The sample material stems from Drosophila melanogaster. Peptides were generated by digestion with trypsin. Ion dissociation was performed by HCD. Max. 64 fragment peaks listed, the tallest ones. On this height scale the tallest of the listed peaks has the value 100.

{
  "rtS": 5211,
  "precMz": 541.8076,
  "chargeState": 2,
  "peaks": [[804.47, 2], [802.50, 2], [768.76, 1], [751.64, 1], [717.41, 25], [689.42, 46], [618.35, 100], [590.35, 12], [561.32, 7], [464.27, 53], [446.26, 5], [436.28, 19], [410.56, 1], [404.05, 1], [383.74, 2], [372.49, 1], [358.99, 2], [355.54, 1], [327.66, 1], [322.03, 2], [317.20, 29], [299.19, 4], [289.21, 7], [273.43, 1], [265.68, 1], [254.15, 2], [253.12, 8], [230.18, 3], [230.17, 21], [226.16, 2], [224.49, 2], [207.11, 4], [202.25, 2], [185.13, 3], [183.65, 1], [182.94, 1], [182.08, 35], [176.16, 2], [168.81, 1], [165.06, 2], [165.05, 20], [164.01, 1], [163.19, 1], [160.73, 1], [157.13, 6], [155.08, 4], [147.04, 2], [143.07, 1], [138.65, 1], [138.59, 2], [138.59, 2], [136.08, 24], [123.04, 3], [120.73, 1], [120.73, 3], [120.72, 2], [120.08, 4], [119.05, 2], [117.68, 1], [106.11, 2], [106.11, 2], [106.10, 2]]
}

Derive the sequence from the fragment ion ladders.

Neutral precursor mass: 1081.601 Da, from m/z 541.8076 at charge 2+.

b ladder, read from the N-terminal end, beginning with a proton (1.007):
b1 317.20: +316.19 = S with the terminal +229.16
b2 464.27: +147.07 = F
b3 561.32: +97.05 = P
b4 618.35: +57.03 = G
b5 717.41: +99.06 = V
Interval from the last b ion to the full peptide (MH+ less H2O): 347.19 = a gap (residues unknown)

Combined: [+229.1629]-SFPGV[gap 347.19]. These steps give only the mass of each gap.

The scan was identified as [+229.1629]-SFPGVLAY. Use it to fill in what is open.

The gap of 347.19 is LAY, calculated 347.185.
The peptide's calculated mass is 1081.601 Da.

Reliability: 99%
Interpreted peaks:
| m/z | ion |
|---|---|
| 120.08 | imm. F |
| 136.08 | imm. Y |
| 155.08 | internal-PG |
| 157.13 | internal-LA-CO |
| 182.08 | y1 |
| 185.13 | internal-LA |
| 230.17 | cleaved tag |
| 253.12 | y2 |
| 254.15 | internal-PGV |
| 289.21 | a1 |
| 317.20 | b1 |
| 436.28 | a2 |
| 446.26 | b2-H2O |
| 464.27 | b2 |
| 561.32 | b3 |
| 590.35 | a4 |
| 618.35 | b4 |
| 689.42 | a5 |
| 717.41 | b5 |